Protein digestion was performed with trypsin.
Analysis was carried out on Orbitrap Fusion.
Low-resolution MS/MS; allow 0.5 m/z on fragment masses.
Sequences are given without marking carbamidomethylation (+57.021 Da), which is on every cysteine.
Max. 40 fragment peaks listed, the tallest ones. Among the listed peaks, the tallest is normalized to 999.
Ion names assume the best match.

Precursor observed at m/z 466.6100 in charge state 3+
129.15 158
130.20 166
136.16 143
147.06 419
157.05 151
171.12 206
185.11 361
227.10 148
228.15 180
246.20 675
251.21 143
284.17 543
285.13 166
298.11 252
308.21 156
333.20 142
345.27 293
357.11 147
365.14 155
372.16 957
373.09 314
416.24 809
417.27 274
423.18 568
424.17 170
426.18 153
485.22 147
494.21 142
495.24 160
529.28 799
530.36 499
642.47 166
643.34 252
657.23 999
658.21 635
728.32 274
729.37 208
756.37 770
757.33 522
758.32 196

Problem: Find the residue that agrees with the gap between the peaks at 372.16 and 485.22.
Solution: Gap: 113.06 | Match: leucine or isoleucine (L/I) | Residue mass: 113.08

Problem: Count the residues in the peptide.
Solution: The peptide is 13 residues long.

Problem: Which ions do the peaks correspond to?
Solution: 147.06 y1, 246.20 y2, 345.27 y3, 416.24 y4, 529.28 y5, 642.47 y6, 372.16 b3, 485.22 b4, 657.23 b6, 756.37 b7, 129.15 y1-H2O, 228.15 y2-H2O, 426.18 b8-H2O++, 373.09 b3 13C, 417.27 y4 13C

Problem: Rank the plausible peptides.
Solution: {"YAHIGDVIIAVVK": 0.99}

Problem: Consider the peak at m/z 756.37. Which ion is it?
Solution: Peak m/z 756.37 -> b7: the first 7 residues (YAHIGDV), charge 1+.